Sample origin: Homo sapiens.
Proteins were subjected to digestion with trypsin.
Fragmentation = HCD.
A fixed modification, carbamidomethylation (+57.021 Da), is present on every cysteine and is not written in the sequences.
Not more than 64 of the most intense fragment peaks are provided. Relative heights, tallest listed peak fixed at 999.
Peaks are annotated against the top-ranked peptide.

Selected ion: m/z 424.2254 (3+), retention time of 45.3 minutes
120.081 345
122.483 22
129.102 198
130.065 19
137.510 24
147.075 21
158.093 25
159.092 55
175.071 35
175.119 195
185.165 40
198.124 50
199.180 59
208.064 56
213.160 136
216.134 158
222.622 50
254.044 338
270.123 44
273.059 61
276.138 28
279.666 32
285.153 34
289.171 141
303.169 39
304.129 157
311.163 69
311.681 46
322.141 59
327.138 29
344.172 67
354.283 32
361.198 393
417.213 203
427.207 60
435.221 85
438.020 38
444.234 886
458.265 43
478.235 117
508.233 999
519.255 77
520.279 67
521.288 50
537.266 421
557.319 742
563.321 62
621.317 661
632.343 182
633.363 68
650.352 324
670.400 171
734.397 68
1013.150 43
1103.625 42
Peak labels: y1 at 175.119, y2 at 361.198, y3 at 508.233, y4 at 621.317, y4 2+ at 311.163, y5 at 734.397, b2 at 216.134, b3 at 303.169, b5 at 537.266, b6 at 650.352, y1-NH3 at 158.093, y2-NH3 at 344.172, y3-CH4SO at 444.234, y4-CH4SO at 557.319, y5-CH4SO at 670.400, b2-H2O at 198.124, b3-H2O at 285.153, b5-H2O at 519.255, b6-H2O at 632.343, internal SS-CO at 147.075, internal SS at 175.071, internal SSF-H2O at 304.129, internal SSF at 322.141, internal SSFL at 435.221, imm. F at 120.081, imm. W at 159.092
Rank 1: SKSSFLIM(ox)WR
Conf.: secure, 99%
Formula: C58H91N15O15S
Calculated monoisotopic mass: 1269.6540 Da
Precursor mass error: +0.3 ppm
Bonds covered: 7 of 9
Source protein: Vacuolar protein-sorting-associated protein 25 (VPS25, Q9BRG1)
Protein positions: 93-102
Stretches of unproven order: S1-K2, S4-F5